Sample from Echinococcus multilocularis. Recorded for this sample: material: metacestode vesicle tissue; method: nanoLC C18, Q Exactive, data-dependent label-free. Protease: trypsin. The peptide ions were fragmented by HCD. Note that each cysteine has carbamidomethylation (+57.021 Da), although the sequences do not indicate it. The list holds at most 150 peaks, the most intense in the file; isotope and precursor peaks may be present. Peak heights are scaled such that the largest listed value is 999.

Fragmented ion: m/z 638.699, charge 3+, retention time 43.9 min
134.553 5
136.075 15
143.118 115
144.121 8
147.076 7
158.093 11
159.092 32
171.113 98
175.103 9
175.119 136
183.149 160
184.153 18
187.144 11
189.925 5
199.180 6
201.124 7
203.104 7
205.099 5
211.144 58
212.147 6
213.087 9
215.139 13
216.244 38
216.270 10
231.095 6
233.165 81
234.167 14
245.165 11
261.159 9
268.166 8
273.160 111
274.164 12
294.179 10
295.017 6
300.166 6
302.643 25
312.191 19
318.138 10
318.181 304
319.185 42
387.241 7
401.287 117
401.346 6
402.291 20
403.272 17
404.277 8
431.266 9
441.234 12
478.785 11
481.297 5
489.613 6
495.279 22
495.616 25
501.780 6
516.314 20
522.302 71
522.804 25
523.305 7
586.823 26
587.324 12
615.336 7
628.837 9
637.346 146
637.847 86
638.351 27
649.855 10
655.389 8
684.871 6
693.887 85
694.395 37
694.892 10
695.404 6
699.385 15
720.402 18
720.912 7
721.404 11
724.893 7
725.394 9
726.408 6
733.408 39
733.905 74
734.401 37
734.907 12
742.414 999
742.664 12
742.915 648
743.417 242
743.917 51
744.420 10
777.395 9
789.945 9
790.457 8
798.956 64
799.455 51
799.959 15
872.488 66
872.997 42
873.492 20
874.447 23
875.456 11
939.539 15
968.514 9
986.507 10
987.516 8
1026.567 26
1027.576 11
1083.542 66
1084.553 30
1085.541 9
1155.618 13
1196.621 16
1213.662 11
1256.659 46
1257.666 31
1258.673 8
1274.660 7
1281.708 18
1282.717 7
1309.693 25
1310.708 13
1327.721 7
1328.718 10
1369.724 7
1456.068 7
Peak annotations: y1+ +R 175.119 | y3+ +LL 401.287 | y4+ +D 516.314 | y8++ 478.785 | y9++ +S 522.302 | y10++ +E 586.823 | y12++ +IT 693.887 | y13++ +P 742.414 | y14++ +I 798.956 | y15++ +F 872.488 | b2+ +GL 171.113 | b3+ +F 318.181 | b4+ +I 431.266 | y1-NH3+ 158.093 | y5-NH3+ 655.389 | y8-NH3+ 939.539 | y9-NH3+ 1026.567 | y10-NH3+ 1155.618 | y11-NH3+ 1256.659 | y11-NH3++ 628.837 | y13-H2O++ 733.408 | y13-NH3++ 733.905 | y14-H2O++ 789.945 | a2+ 143.118 | a4+ 403.272 | internal-IP-CO 183.149 | internal-IT-CO 187.144 | internal-TE-CO 203.104 | internal-IP 211.144 | internal-TE-H2O 213.087 | internal-IT 215.139 | internal-TE 231.095 | internal-LF-CO 233.165 | internal-LF 261.159 | internal-PIT-H2O 294.179 | internal-PIT 312.191 | internal-PITE 441.234 | a2+ 13C 144.121 | internal-IP-CO 13C 184.153 | internal-IP 13C 212.147 | internal-LF-CO 13C 234.167 | b3+ 13C 319.185 | y3+ 13C 402.291 | a4+ 13C 404.277 | y9++ 13C 522.804 | y9++ 13C2 523.305 | y10++ 13C 587.324 | y12++ 13C 694.395 | y12++ 13C2 694.892 | y13-NH3++ 13C 734.401 | y13-NH3++ 13C2 734.907 | y13++ 13C 742.915 | y13++ 13C2 743.417 | y13++ 13C3 743.917 | y14++ 13C 799.455 | y14++ 13C2 799.959 | y15++ 13C 872.997 | y15++ 13C2 873.492 | y9-NH3+ 13C 1027.576 | y11-NH3+ 13C 1257.666 | y11-NH3+ 13C2 1258.673
Putative peptide: GLFIPITESGNIRDLLR, confident
Modified residues: none
Calculated monoisotopic mass: 1913.0734 Da
Explained intensity: 79%
Backbone bonds with an ion: 10 of 16
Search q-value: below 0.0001
Protein match: Malic enzyme (EmuJ_001145700, A0A068YNF1)
Residues: 185-201
Organism: Echinococcus multilocularis
Neutral mass: 1913.075 Da